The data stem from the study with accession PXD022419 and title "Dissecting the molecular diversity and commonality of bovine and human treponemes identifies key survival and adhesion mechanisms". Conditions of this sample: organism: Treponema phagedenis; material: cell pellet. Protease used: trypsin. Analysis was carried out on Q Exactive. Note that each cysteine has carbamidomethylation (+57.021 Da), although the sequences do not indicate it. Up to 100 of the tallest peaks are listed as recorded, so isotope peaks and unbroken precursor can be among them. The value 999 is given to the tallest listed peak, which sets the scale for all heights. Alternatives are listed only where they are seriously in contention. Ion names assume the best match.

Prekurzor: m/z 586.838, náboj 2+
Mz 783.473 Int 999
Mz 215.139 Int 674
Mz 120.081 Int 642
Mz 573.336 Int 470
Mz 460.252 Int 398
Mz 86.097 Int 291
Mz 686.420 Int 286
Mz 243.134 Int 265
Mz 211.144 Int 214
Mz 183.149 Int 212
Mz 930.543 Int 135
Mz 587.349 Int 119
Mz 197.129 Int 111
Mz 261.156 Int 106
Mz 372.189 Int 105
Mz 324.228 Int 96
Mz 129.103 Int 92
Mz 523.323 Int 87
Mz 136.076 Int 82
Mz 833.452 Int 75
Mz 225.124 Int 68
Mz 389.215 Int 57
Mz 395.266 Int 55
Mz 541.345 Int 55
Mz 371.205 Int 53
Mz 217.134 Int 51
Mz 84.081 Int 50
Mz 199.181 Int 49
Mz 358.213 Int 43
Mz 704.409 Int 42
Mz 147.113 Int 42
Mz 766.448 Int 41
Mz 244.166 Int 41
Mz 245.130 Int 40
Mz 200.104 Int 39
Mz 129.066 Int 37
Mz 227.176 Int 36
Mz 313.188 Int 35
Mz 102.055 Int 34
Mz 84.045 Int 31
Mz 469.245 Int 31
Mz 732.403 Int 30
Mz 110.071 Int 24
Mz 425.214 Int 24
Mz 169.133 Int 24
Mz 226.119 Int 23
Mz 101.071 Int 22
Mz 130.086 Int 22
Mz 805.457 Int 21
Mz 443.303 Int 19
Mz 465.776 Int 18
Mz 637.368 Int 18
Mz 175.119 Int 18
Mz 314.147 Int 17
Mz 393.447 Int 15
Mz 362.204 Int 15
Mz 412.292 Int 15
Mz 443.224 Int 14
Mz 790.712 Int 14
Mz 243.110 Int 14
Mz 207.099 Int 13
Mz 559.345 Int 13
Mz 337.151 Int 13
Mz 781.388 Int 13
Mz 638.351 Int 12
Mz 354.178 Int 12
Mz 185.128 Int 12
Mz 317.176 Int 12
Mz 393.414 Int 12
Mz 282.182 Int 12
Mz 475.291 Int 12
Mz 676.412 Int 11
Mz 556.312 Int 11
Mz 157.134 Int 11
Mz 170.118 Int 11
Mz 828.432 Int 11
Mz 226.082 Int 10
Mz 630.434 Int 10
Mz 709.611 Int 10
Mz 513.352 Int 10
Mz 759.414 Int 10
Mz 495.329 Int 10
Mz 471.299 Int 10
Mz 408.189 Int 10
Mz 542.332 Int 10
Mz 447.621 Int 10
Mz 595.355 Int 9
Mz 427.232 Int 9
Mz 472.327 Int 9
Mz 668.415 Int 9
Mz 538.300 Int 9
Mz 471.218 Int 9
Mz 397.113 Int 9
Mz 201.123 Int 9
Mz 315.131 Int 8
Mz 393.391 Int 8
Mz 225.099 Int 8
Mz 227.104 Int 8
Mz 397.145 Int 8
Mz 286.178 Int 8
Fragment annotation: 147.11 y1, 261.16 y2, 389.22 y3, 460.25 y4, 573.34 y5, 686.42 y6, 783.47 y7, 930.54 y8, 465.78 y8++, 243.13 b2, 129.10 y1-H2O, 130.09 y1-NH3, 371.21 y3-H2O, 443.22 y4-NH3, 556.31 y5-NH3, 225.12 b2-H2O, 372.19 b3-H2O, 469.25 b4-H2O, 766.45 b7-H2O, 102.06 a1, 215.14 a2, 362.20 a3, 157.13 int(IA-CO), 183.15 int(PL-CO), 185.13 int(IA), 199.18 int(LI-CO), 200.10 int(AQ), 211.14 int(PL), 217.13 int(FP-CO), 227.18 int(LI), 243.11 int(QN), 245.13 int(FP), 313.19 int(IAQ), 314.15 int(AQN), 324.23 int(PLI), 358.21 int(IFP), 395.27 int(PLIA), 427.23 int(IAQN), 471.30 int(IFPL), 523.32 int(PLIAQ), 637.37 int(PLIAQN), 84.05 immonium E-H2O, 84.08 immonium K-NH3, 86.10 immonium L/I, 101.07 immonium Q, 120.08 immonium F
Top hit: EIFPLIAQNK
Conf.: 99%
Also possible: none
Modified residues: none
Matched intensity: 84%
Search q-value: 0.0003
From protein: Restriction endonuclease subunit M (FUT82_14570, A0AAE6IVJ0)
Residues: 175-184
Precursor neutral mass: 1171.661 Da
Probably mixed in: RVTIAYEPVWAIGTGK [z=3] - 475.29 y5, 541.35 b5, 704.41 b6, 732.40 y7, 833.45 b7